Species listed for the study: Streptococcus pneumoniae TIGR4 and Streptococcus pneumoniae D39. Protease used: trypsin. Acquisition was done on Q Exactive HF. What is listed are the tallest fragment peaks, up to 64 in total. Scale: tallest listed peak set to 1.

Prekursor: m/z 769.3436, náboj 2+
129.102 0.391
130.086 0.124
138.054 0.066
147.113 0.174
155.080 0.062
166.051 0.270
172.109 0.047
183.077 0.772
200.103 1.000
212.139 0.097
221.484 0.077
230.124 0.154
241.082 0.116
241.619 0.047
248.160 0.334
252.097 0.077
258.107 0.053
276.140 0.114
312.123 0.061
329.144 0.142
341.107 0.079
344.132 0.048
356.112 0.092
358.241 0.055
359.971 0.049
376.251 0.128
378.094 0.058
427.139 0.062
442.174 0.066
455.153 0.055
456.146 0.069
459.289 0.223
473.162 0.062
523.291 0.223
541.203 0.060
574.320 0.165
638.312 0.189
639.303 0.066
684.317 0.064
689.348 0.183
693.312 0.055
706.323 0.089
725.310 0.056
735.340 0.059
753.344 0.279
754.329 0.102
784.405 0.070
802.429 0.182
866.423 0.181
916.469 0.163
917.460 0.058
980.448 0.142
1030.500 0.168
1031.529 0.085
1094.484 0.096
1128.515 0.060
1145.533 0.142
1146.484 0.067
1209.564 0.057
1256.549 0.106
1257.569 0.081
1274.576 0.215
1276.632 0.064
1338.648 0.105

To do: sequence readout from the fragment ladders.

With a charge of 2+, the precursor at m/z 769.3436 amounts to 1536.673 Da as a neutral molecule.

y ladder, read from the C-terminal end, beginning with water plus a proton (19.018):
y1 147.113: +128.095 = K
y2 248.160: +101.047 = T
y3 376.251: +128.091 = K
y4 523.291: +147.040 = M(+15.99)
y5 638.312: +115.021 = D
y6 753.344: +115.032 = D
y7 866.423: +113.079 = L/I
Remaining mass between the last y ion and MH+: 671.26 = a gap of unknown composition

b series read N-terminus first; origin at a proton (1.007):
b2 200.103: +199.096 = possibly A + Q (order not shown)
b3 329.144: +129.041 = E

b 329.144 plus y 866.423 differs from the neutral mass plus two protons by 343.12 = a gap of unknown composition

From these steps alone: <gap 199.096>E<gap 343.12>LDDM(ox)KTK. Leu and Ile weigh the same, so both are written L.

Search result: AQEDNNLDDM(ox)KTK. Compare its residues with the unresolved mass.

199.096 = AQ (calculated 199.096)
343.12 = DNN (calculated 343.113)
Whole peptide: calculated 1536.673 Da, measured 1536.673.

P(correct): 99%
Identified fragments:
129.102 → y1-18
130.086 → y1-17
147.113 → y1
172.109 → a2
183.077 → b2-17
200.103 → b2
248.160 → y2
258.107 → internal QE
312.123 → b3-17
329.144 → b3
358.241 → y3-18
376.251 → y3
378.094 → internal DDM(ox)
427.139 → b4-17
459.289 → y4-64
473.162 → internal EDNN
523.291 → y4
574.320 → y5-64
638.312 → y5
689.348 → y6-64
725.310 → y12-17^2
735.340 → y6-18
753.344 → y6
802.429 → y7-64
866.423 → y7
916.469 → y8-64
1145.533 → y10-64
1274.576 → y11-64